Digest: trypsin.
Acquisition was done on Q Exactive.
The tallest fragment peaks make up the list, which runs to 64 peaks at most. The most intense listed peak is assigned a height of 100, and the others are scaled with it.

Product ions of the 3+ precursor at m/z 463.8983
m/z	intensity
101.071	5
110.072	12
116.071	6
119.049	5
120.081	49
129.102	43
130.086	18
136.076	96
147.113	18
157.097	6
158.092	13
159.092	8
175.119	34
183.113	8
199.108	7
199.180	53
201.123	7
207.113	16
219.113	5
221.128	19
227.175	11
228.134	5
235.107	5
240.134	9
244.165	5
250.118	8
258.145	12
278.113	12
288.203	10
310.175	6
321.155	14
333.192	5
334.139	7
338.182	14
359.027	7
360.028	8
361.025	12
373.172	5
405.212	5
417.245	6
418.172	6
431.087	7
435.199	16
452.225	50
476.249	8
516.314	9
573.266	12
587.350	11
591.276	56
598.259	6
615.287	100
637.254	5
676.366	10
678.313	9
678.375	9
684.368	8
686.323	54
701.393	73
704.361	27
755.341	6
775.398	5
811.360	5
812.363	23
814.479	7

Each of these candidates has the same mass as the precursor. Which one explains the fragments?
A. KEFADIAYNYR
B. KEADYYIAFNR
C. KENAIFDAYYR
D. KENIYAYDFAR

A fits best.

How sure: 0.99
Annotated peaks: 120.081 [imm F] | 136.076 [imm Y] | 158.092 [y1-NH3] | 175.119 [y1] | 207.113 [int(AY-CO)] | 219.113 [int(FA)] | 235.107 [int(AY)] | 240.134 [b2-H2O] | 250.118 [int(YN-CO)] | 258.145 [b2] | 278.113 [int(YN)] | 321.155 [y2-NH3] | 334.139 [int(FAD)] | 338.182 [y2] | 405.212 [b3] | 435.199 [y3-NH3] | 452.225 [y3] | 476.249 [b4] | 573.266 [b5-H2O] | 591.276 [b5] | 598.259 [y4-NH3] | 615.287 [y4] | 676.366 [a6] | 686.323 [y5] | 704.361 [b6] | 775.398 [b7]